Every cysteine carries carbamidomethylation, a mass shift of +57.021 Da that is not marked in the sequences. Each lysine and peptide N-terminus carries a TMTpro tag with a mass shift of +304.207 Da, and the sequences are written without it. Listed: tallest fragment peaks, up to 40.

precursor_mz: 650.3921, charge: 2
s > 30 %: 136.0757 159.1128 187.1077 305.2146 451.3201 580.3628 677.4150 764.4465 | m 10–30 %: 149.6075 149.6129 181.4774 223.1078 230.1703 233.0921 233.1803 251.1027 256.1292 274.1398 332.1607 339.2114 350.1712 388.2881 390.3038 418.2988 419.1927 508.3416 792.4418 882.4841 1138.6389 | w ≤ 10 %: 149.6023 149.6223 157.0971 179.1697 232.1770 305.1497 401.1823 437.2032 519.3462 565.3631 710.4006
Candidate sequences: {"ITASDGK": "very high"}
PTMs: only the fixed ones | Mass error: +0.4 ppm | Explained intensity: 34%
Peak assignments: 451.3201 [y1] | 508.3416 [y2] | 710.4006 [y4] | 882.4841 [y6] | 418.2988 [b1] | 519.3462 [b2] | 677.4150 [b4] | 792.4418 [b5] | 390.3038 [a1] | 764.4465 [a5] | 305.2146 [tag ion]

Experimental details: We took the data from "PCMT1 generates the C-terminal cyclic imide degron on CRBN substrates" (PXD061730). Species in the dataset: Homo sapiens and Mus musculus. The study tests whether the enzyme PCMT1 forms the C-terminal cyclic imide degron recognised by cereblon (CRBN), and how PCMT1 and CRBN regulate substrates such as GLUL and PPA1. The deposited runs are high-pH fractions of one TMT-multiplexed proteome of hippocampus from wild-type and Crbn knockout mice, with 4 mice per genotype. The sample: run type: fraction series; material: hippocampus; tmt channels: wild type and Crbn knockout mice (4 each); fraction: 7. Protein cleavage by trypsin. MS/MS on Orbitrap Eclipse, fragmentation by HCD.